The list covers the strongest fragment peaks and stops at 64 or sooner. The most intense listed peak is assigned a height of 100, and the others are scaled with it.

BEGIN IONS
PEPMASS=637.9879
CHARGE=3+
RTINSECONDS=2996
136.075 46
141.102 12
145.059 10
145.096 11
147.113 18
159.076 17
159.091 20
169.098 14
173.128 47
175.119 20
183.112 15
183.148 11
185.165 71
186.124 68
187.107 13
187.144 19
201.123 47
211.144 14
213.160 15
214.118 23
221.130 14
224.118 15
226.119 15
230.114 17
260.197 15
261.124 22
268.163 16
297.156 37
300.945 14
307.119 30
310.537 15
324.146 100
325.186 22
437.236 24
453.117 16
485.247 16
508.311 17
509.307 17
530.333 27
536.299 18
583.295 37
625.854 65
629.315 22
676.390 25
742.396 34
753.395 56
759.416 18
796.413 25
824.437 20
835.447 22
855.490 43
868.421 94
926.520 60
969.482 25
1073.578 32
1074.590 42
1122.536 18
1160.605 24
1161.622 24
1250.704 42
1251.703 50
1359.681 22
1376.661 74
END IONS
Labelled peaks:
147.113,y1 +K
260.197,y2 +L
583.295,y4 +C[Carbamidomethyl]Y
753.395,y6 +GI
868.421,y7 +N[Deamidated]
969.482,y8 +T
485.247,y8++
1376.661,y11 +PYF
213.160,b2 +VI
536.299,b4 +WH
796.413,b6 +PY
185.165,a2
136.075,imm. Y
159.091,imm. W
Putative peptide: VIWHPYFTN[Deamidated]GIC[Carbamidomethyl]YLK
P(correct): 0.99
PTMs: deamidation on N9 and carbamidomethylation on C12 | Theoretical neutral mass: 1910.9389 Da | Mass error: +1.5 ppm | Protein match: Peptidase M16 inactive domain protein (ANACAC_02690, B0MGH7) | Taxon: Anaerostipes caccae | Measured neutral mass: 1910.942 Da | Residues whose order the peaks leave open: V1-I2, W3-H4, P5-Y6, G10-I11, C12-Y13

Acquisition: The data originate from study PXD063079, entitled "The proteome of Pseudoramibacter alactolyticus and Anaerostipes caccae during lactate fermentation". The study covers Anaerostipes caccae and Pseudoramibacter alactolyticus. Recorded for this sample: material: cells; time: mid-exponential phase. Enzyme used for proteolysis: trypsin. Fragmentation by HCD; spectra measured on Q Exactive.